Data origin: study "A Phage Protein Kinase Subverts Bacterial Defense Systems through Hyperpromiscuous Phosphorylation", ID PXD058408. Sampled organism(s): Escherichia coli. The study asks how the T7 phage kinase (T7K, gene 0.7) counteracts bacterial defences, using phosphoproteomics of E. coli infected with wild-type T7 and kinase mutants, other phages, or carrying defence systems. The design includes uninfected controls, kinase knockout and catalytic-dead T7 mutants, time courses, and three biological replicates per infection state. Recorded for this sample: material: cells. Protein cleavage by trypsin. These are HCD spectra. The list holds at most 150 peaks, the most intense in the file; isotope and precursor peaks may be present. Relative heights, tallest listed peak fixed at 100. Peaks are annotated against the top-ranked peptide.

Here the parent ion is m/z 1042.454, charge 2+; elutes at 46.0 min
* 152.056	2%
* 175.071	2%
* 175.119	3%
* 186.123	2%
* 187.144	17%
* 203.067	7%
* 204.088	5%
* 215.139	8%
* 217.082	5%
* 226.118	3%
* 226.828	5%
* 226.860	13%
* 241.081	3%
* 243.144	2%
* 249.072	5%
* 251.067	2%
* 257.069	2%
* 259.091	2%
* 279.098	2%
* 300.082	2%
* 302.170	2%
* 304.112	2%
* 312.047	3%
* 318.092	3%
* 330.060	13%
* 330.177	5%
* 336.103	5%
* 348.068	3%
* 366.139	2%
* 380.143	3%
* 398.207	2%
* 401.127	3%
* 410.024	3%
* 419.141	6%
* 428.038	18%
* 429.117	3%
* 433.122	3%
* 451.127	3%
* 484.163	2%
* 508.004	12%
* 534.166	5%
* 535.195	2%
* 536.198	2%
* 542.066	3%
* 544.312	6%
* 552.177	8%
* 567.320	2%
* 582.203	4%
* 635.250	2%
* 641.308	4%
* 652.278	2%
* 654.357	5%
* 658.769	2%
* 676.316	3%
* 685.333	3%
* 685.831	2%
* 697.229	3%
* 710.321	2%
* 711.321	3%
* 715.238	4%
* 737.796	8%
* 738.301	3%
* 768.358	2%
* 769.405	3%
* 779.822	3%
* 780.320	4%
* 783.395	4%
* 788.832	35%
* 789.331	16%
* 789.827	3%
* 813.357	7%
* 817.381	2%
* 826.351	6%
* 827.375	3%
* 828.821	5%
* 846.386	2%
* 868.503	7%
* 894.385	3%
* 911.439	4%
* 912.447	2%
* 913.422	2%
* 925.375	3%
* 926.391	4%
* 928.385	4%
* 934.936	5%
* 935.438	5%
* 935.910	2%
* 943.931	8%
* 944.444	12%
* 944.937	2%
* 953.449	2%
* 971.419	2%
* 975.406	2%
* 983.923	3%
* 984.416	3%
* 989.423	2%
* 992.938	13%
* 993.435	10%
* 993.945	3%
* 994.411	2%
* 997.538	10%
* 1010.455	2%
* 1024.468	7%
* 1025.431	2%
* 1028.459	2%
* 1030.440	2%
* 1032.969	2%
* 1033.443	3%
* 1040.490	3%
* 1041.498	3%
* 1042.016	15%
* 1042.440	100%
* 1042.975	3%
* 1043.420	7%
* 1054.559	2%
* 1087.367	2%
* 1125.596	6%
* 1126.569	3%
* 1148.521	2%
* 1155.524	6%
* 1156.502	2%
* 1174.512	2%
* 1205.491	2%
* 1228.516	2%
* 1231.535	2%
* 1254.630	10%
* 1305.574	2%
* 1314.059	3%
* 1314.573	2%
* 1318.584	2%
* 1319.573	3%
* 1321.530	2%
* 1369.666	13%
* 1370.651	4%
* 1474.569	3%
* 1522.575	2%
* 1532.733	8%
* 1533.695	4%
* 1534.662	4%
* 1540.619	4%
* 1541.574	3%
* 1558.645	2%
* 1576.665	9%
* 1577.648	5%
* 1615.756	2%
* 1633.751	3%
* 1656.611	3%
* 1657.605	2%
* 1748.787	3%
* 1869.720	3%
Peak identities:
y_2 +DD 249.072
y_3 +S 336.103
y_4 +D 451.127
y_5 +T 552.177
y_6 +Y 715.238
y_10 1087.367
y_14 1540.619
b_2 +TL 215.139
b_3 +S 302.170
b_6 +GGK 544.312
b_9 +PQV 868.503
b_10 +E 997.538
b_11 +G 1054.559
b_12 +A 1125.596
b_13 +E 1254.630
b_14 +D 1369.666
b_14²⁺ 685.333
b_15 +Y 1532.733
b_16 +T 1633.751
b_16²⁺ 817.381
b_17 +D 1748.787
y_3-H2O 318.092
y_4-H2O 433.122
y_5-H2O 534.166
y_6-H2O 697.229
y_14-H2O 1522.575
y_18-H2O²⁺ 926.391
b_5-H2O 398.207
b_14-H2O²⁺ 676.316
b_16-H2O 1615.756
a_2 187.144
precursor-H2O²⁺ 1033.443
int. GGK 243.144
int. TDS 304.112
int. SGGK 330.177
int. DYT 380.143
int. TDSD 419.141
b_14²⁺+i 685.831
Putative peptide: TLSGGKPQVEGAEDYTDSDD, secure, 99%
Molecular formula: C85H130N22O39
Explained intensity: 24%
Protein's organism: Escherichia coli
Neutral mass: 2082.893 Da
Order taken from the database: T1-L2, G4-K6, P7-V9